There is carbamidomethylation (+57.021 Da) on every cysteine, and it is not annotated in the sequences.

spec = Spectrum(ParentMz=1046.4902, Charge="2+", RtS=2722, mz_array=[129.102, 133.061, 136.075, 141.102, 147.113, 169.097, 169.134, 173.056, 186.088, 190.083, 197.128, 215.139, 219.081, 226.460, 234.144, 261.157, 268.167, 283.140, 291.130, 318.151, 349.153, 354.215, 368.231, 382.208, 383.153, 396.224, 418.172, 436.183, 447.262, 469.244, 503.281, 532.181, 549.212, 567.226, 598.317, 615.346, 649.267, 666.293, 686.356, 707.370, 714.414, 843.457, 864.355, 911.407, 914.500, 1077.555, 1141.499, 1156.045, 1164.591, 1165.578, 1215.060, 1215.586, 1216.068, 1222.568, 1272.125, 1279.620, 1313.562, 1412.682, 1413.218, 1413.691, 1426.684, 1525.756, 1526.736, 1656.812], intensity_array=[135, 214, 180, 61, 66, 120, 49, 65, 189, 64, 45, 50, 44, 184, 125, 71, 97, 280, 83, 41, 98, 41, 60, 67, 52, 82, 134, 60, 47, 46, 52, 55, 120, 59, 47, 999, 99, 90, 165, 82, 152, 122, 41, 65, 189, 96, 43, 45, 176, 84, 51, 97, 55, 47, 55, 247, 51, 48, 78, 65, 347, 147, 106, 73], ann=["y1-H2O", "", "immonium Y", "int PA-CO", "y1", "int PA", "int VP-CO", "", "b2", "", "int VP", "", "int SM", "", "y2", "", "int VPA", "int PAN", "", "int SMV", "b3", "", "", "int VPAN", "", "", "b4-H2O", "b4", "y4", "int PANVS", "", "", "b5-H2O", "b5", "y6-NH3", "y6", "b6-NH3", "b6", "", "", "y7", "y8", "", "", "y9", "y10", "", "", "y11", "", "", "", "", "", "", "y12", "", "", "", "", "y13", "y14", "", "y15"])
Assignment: ANYSMVFDSYAEVPANVSK
Match confidence: very high
PTMs: none
Elemental formula: C93H138N22O31S
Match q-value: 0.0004
Observed mass: 2090.966 Da
Order taken from the database: A1-N2, P14-A15, N16-V17

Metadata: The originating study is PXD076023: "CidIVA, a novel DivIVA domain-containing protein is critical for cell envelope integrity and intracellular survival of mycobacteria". Sample details: organism: Mycobacterium smegmatis; material: cell lysate immunoprecipitate; treatment: anti-FLAG pull-down; time: 12 h growth. Proteolysis was carried out with trypsin. Instrument = orbitrap; fragmentation = HCD.